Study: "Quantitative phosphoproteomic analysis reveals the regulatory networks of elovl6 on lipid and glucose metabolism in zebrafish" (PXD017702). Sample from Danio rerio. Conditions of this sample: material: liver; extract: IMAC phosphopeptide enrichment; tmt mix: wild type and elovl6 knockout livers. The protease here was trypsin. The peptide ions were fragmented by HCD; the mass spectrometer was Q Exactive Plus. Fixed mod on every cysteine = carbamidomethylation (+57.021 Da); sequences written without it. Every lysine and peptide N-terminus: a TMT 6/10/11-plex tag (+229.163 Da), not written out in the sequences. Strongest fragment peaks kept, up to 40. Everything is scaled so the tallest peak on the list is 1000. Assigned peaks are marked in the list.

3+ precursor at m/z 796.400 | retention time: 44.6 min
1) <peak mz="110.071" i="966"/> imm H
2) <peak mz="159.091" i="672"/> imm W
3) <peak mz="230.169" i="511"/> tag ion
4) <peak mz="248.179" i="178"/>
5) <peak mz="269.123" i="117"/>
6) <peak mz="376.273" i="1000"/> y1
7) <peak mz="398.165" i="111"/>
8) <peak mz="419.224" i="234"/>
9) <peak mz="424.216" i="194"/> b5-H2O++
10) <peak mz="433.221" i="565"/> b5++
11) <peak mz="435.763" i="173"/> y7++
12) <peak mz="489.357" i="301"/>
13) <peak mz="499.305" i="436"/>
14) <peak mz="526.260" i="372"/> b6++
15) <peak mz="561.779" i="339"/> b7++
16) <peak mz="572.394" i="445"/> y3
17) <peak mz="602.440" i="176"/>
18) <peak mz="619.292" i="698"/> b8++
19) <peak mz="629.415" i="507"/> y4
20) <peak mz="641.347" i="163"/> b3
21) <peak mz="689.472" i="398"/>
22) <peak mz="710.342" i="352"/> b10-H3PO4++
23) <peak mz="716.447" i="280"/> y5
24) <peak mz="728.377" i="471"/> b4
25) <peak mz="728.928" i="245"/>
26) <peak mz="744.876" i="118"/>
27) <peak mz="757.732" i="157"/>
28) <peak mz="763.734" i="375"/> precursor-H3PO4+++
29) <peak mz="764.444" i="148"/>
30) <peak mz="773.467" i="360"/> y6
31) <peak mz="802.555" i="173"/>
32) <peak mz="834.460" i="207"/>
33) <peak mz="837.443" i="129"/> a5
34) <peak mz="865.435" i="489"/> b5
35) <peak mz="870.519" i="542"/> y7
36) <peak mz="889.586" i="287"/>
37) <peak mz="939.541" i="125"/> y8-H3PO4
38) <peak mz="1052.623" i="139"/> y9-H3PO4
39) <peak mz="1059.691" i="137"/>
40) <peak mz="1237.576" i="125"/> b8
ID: TYFSHWADLS[Phospho]PGSGPVK
Assignment confidence: 99%
Modified residues: phosphorylation on S10
Elemental formula: C102[13C]8H162N23[15N]2O32P
Calculated monoisotopic mass: 2386.1764 Da
Share of listed intensity explained: 74%
Cleavages seen: 12 of 16
Source protein: Hemoglobin subunit alpha (hbaa1, Q90487)
Position in protein: 42-58
Organism: Danio rerio
Order not shown by the fragments: T1-F3, L9-S10, P15-V16